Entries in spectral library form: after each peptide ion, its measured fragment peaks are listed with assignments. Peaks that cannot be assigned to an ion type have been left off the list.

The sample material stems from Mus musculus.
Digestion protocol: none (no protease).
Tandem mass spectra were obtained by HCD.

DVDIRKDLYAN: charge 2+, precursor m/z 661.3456
133.061 | 42 = y1
136.076 | 45 = immonium Y
187.071 | 19 = y2-NH3
187.108 | 100 = a2
201.123 | 7 = int DI-CO
204.098 | 31 = y2
207.113 | 8 = int YA-CO
215.103 | 31 = b2
229.118 | 4 = int DI
235.108 | 16 = int YA
249.160 | 5 = int LY-CO
277.155 | 5 = int LY
330.130 | 17 = b3
367.161 | 5 = y3
421.722 | 9 = b7++
488.267 | 7 = y8-NH3++
496.780 | 29 = y8++
513.315 | 5 = int DIRK
554.293 | 8 = y9++
559.795 | 8 = b9++
595.314 | 15 = b10++
599.315 | 4 = b5
603.828 | 9 = y10++
652.828 | 41 = precursor-NH3++
727.410 | 6 = b6
842.436 | 16 = b7
862.439 | 4 = y7-NH3
955.521 | 16 = b8
975.526 | 22 = y8-NH3
1107.579 | 8 = y9
1118.584 | 15 = b9
1189.622 | 9 = b10
Estimated confidence: 99%

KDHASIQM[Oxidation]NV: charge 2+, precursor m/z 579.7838
101.071 | 63 = immonium Q
110.072 | 100 = immonium H
215.103 | 48 = y2-NH3
226.119 | 46 = b2-H2O
232.129 | 69 = y2
379.165 | 43 = y3
381.188 | 51 = b3
390.704 | 70 = b7++
452.225 | 55 = b4
464.222 | 68 = b8++
521.244 | 59 = b9++
652.342 | 62 = b6
780.401 | 82 = b7
927.436 | 40 = b8
Estimated confidence: 99%